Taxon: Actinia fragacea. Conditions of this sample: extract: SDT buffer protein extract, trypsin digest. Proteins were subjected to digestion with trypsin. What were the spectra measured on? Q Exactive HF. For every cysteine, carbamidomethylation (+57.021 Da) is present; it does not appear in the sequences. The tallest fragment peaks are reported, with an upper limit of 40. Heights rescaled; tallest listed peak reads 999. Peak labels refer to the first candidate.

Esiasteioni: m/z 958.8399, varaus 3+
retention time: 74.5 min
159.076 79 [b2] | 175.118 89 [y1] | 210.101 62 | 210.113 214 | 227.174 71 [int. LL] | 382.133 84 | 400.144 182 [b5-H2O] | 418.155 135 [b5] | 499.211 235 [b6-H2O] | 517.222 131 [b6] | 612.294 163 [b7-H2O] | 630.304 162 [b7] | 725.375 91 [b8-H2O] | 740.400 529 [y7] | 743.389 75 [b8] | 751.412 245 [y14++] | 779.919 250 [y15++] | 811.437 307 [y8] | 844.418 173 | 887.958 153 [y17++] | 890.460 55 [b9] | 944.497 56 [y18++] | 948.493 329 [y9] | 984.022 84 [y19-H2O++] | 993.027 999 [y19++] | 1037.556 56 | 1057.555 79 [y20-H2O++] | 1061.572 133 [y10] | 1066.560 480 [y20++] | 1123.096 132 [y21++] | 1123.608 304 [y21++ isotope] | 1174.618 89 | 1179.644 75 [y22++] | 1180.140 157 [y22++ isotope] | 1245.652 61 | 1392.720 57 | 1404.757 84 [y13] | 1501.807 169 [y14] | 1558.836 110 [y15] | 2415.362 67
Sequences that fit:
* SAGSDVLLFPLSEGPPFVIHAPTGPVNR	0.99
PTMs: none
Formula: C132H204N34O38
Theoretical neutral mass: 2873.5076 Da
Precursor mass error: -3.4 ppm
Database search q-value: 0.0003
From protein: Aminopeptidase W07G4.4 (LOC116302420, A0A6P8IMG4)
Precursor neutral mass: 2873.498 Da
Order taken from the database: S1-A2, G3-D5, S12-E13, P16-V18, P22-N27